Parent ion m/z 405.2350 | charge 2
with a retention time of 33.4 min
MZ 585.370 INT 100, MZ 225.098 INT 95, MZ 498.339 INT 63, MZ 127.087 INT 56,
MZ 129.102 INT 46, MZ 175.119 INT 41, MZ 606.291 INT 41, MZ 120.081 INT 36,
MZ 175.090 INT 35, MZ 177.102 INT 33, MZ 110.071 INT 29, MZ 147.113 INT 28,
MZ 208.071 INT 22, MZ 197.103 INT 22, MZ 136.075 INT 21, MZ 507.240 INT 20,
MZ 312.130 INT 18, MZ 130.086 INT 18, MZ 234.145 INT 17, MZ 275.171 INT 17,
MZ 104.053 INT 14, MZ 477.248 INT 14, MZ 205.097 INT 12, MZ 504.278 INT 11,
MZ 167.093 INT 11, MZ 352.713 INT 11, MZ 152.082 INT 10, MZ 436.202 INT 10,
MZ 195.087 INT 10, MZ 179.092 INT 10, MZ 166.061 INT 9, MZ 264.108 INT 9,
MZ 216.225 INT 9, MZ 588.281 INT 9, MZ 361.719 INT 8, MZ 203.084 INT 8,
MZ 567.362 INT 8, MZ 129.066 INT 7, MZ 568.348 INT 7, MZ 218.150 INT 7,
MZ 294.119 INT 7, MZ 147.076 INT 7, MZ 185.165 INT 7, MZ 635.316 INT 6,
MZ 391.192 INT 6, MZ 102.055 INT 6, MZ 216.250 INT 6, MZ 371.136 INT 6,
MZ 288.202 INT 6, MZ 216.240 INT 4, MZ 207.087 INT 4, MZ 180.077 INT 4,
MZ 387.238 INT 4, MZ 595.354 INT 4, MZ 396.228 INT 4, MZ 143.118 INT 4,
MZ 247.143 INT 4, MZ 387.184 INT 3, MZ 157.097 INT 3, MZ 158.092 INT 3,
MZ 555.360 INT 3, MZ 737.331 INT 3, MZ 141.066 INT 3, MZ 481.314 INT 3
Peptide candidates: {"SHSPILR": "98%"}
Modifications: none
Calculated monoisotopic mass: 808.4555 Da
Explained intensity: 41%
Bond coverage: 6 of 6
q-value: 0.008
Peak annotations:
  110.071 immonium H
  158.092 y1-17
  175.119 y1
  197.103 a2
  205.097 b4^2
  207.087 b2-18
  225.098 b2
  288.202 y2
  294.119 b3-18
  312.130 b3
  352.713 y6-18^2
  361.719 y6^2
  396.228 parent-18^2
  481.314 y4-17
  498.339 y4
  567.362 y5-18
  568.348 y5-17
  585.370 y5

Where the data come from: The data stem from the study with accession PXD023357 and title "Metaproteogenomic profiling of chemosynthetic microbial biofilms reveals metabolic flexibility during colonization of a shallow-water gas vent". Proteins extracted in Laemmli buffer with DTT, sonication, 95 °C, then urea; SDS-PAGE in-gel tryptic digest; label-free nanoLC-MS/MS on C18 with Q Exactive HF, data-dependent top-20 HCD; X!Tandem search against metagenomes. Recorded for this sample: organism: microbial mat metagenome (Epsilon- and Gammaproteobacteria); material: filamentous microbial biofilm; setting: shallow-water marine gas vent, about 3 m depth; extract: total protein, Laemmli buffer and urea, in-gel trypsin digest; method: label-free nanoLC-MS/MS, C18, Q Exactive HF, data-dependent acquisition. The proteins were cleaved with trypsin.